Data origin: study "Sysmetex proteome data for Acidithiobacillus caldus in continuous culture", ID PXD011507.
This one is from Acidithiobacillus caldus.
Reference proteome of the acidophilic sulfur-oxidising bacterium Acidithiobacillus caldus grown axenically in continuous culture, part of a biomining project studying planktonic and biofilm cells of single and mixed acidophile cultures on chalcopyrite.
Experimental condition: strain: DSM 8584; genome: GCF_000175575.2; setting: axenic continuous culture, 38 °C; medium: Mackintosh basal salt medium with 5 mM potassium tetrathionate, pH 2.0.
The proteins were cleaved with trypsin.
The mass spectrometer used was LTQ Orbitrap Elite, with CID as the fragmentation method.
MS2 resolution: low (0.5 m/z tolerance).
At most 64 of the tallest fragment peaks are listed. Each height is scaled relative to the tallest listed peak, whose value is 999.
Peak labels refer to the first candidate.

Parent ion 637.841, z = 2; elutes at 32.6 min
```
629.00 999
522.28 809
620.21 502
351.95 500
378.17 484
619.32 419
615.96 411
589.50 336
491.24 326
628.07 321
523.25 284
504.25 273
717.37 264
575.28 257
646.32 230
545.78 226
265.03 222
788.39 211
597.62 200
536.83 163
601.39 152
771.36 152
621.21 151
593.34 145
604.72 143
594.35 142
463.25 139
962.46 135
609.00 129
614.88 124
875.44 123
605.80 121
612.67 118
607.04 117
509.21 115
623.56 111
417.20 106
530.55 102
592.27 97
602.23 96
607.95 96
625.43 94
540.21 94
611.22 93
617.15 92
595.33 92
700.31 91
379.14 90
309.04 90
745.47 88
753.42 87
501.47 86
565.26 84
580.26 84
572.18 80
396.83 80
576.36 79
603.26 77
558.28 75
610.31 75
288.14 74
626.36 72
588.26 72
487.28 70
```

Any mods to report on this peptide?
None to report.

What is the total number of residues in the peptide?
Residue count: 13.

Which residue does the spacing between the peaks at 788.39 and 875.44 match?
Measured gap 87.05 versus residue mass 87.03: a match to serine (S).

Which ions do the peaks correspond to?
y_2 +IR at 288.14, y_3 +E at 417.20, y_4 +S at 504.25, y_5 +A at 575.28, y_6 +A at 646.32, y_7 +A at 717.37, y_8 +A at 788.39, y_9 +S at 875.44, y_10 +S at 962.46, y_11^2 +Q at 545.78, b_8 at 700.31, b_9 +A at 771.36, b_6-H2O at 540.21, b_7-H2O at 611.22, b_9-H2O at 753.42, prec-H2O^2 at 629.00, y_5+i at 576.36

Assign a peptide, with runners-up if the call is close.
* LAQSSAAAASEIR, 99%

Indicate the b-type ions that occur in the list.
b8 and b9.

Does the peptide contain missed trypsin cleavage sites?
It has none.

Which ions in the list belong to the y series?
y2, y3, y4, y5, y6, y7, y8, y9, y10 and y11.

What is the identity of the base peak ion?
The peak at m/z 629.00 is the ion prec-H2O^2, which here means the whole peptide after loss of water.